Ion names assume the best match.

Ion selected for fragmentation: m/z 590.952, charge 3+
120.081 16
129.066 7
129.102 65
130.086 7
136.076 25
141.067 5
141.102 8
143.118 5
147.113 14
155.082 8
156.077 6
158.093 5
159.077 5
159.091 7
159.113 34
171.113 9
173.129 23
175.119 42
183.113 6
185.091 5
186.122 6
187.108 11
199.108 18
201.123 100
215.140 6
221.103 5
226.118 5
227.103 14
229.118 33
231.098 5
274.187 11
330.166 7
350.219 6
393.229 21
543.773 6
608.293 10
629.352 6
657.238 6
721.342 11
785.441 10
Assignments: a2 201.123 | y1 175.119 | b2 229.118 | y6^2+ 393.229 | internal TP 199.108 | imm(F) 120.081 | internal PE 227.103 | y12^2+ 721.342 | y6 785.441 | y10^2+ 608.293 | internal AV 171.113 | b3 330.166 | y9^2+ 543.773 | internal LT 215.140 | internal PEEGED 657.238 | internal AV-28 143.118 | y1-17 158.093
Peptide call: DLTPEEGEDHFAVRR
Chance of being right: 0.90
Mods: none | Formula: C75H115N23O27 | Monoisotopic mass: 1769.8333 Da | Explained intensity: 53% | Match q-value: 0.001 | From protein: Acylphosphatase (IFM60648_05711, A0ABQ1AEP8) | Position in protein: 78-92 | Measured neutral mass: 1769.834 Da

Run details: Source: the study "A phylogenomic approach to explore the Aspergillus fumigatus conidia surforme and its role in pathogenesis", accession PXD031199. Experimental condition: material: conidial surface peptides (trypsin shaving); medium: potato dextrose agar. The peptides come from proteins digested with trypsin. Tandem mass spectra were obtained on Q Exactive HF.